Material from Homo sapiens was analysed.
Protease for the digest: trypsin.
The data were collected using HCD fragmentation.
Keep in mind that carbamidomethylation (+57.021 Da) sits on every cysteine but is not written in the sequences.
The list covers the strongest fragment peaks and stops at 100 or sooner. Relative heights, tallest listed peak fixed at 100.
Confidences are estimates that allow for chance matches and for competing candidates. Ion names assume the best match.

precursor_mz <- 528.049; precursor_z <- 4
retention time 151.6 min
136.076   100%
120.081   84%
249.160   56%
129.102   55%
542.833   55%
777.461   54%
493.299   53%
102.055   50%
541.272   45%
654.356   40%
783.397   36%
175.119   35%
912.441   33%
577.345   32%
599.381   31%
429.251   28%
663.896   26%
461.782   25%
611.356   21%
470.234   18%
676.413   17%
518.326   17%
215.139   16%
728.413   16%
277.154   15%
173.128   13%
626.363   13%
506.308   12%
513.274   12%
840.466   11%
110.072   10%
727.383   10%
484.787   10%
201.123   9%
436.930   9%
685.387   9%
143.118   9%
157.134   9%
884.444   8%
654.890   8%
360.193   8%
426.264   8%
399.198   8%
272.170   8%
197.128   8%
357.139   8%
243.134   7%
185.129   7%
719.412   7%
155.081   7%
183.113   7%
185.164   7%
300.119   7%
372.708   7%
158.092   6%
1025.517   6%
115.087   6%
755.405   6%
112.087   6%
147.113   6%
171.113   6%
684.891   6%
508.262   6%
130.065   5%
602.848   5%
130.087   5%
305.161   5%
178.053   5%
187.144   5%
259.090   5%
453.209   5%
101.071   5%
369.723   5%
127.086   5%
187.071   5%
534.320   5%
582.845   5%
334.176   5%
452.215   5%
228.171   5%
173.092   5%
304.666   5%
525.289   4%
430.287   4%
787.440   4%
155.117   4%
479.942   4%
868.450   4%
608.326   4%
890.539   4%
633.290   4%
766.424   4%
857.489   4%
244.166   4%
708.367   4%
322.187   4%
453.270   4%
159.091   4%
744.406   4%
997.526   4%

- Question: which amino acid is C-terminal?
  R = arginine.

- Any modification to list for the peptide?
  Yes, this peptide has acetylation on the N-terminus.

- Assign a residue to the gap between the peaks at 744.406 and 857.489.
  The gap comes to 113.083. The residue that fits is leucine or isoleucine (L/I), residue mass 113.084.

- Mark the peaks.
  175.119 [y(1)], 430.287 [y(3)], 744.406 [y(6)], 372.708 [y(6)^2], 857.489 [y(7)], 429.251 [y(7)^2], 493.299 [y(8)^2], 542.833 [y(9)^2], 599.381 [y(10)^2], 663.896 [y(11)^2], 728.413 [y(12)^2], 399.198 [b(3)], 470.234 [b(4)], 541.272 [b(5)], 654.356 [b(6)], 783.397 [b(7)], 912.441 [b(8)], 1025.517 [b(9)], 158.092 [y(1)-NH3], 727.383 [y(6)-NH3], 484.787 [y(8)-NH3^2], 534.320 [y(9)-NH3^2], 654.890 [y(11)-H2O^2], 719.412 [y(12)-H2O^2], 453.209 [b(4)-NH3], 513.274 [a(5)], 626.363 [a(6)], 755.405 [a(7)], 884.444 [a(8)], 997.526 [a(9)], 101.071 [imm. Q], 102.055 [imm. E], 112.087 [imm. R-NH3]

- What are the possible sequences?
  [Acetyl]-AERAALEELVKLQGERVR
Probability: 99%

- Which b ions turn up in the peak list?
  b3, b4, b5, b6, b7, b8 and b9.